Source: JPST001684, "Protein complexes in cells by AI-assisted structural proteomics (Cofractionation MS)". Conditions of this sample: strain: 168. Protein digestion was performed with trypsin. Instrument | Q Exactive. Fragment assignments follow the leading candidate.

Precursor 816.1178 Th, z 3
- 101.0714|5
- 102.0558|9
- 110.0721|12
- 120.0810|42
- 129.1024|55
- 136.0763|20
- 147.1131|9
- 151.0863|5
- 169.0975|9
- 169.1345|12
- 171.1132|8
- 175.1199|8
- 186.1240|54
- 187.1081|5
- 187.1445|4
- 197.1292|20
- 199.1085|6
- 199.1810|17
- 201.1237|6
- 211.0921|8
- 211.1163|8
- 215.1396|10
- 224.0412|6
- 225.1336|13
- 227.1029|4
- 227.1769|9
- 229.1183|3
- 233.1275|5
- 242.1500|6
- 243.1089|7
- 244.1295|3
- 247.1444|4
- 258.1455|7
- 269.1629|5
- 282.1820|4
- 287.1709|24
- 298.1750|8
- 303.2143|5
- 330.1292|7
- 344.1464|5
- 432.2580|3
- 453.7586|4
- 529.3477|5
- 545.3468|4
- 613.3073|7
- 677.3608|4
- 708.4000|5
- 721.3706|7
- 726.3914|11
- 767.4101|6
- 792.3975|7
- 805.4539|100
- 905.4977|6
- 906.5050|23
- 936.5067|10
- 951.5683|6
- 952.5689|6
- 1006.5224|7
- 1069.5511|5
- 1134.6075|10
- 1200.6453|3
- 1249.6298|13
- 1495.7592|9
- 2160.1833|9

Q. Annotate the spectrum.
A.
- imm. E, 102.0558
- imm. F, 120.0810
- y1-H2O, 129.1024
- imm. Y, 136.0763
- y1, 147.1131
- b2-NH3, 169.0975
- int PV-CO, 169.1345
- int TP-CO, 171.1132
- b2, 186.1240
- int LT-CO, 187.1445
- int PV, 197.1292
- int TP, 199.1085
- int DL-CO, 201.1237
- int LT, 215.1396
- int DL, 229.1183
- b5^2, 242.1500
- int NGA, 243.1089
- int FV, 247.1444
- b3-H2O, 269.1629
- b3, 287.1709
- int TPV, 298.1750
- y2, 303.2143
- int VDD, 330.1292
- int DDL, 344.1464
- y3, 432.2580
- y7^2, 453.7586
- y4, 545.3468
- y5, 708.4000
- y6, 805.4539
- y7, 906.5050
- b10, 951.5683
- b10+i, 952.5689
- y9, 1134.6075
- y10, 1249.6298
- y12, 1495.7592
- y19, 2160.1833

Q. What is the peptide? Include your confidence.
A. GKTPVINGALFVDDLTPYIERK
Conf.: 0.99

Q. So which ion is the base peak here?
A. m/z 805.4539 is y6: the last 6 residues (PYIERK), charge 1+.

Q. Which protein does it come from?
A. Mannitol-1-phosphate 5-dehydrogenase (mtlD, P42957), residues 188 to 209.

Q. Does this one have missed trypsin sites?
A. Yes: after K2 and R21 (2 in all).

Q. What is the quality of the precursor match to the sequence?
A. The calculated value is m/z 816.1162, and the resulting error is +2.0 ppm.